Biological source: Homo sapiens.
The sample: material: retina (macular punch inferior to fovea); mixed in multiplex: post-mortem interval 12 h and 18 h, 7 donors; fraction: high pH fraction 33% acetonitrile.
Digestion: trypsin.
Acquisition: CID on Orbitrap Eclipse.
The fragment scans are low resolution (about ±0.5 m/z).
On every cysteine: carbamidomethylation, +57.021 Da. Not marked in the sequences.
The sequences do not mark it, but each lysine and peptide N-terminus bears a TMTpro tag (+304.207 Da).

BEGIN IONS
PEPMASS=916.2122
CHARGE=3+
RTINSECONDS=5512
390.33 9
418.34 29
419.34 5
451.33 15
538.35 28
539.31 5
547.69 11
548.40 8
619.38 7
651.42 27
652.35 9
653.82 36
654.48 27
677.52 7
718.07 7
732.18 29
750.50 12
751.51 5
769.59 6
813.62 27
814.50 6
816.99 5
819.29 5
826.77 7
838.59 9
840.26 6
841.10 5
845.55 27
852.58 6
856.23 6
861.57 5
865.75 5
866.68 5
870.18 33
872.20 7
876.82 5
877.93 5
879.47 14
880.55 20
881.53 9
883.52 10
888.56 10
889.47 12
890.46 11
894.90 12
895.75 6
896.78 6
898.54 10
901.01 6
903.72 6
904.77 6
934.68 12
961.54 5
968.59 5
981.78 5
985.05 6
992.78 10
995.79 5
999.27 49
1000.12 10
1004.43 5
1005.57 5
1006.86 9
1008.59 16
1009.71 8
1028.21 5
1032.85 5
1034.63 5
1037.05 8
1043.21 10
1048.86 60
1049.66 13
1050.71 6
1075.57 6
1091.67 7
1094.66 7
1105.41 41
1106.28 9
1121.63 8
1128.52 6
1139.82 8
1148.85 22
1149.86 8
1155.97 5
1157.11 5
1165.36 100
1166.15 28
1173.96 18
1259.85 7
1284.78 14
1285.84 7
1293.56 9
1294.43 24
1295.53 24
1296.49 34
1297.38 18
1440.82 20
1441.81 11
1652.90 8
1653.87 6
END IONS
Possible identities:
  IPFKPDGVYIEEVLSK - 0.99
Modifications: only the fixed ones; Molecular formula: C111[13C]21H211N21[15N]6O34; Theoretical neutral mass: 2745.6138 Da; Precursor error: +0.3 ppm; Intensity explained: 52%; Bond coverage: 12 of 15; Precursor neutral mass: 2745.615 Da; Residues the ladder does not order: P2-F3, P5-D6, G7-V8
Interpreted peaks:
1165.36  y_15^2
1048.86  b_13^2
999.27  b_12^2
1105.41  b_14^2
653.82  b_6^2
870.18  b_10^2
732.18  b_8^2
418.34  b_1
538.35  y_2
651.42  y_3
813.62  b_9^2
1148.85  b_15^2
1440.82  y_10
1008.59  y_6
451.33  y_1
879.47  y_5
1284.78  y_8
934.68  b_11^2
750.50  y_4
1441.81  y_10 isotope
1043.21  y_13^2
390.33  a_1
652.35  y_3 isotope
1121.63  y_7
1652.90  y_12
1009.71  y_6 isotope
1285.84  y_8 isotope
1094.66  b_4
1653.87  y_12 isotope
539.31  y_2 isotope
419.34  b_1 isotope
751.51  y_4 isotope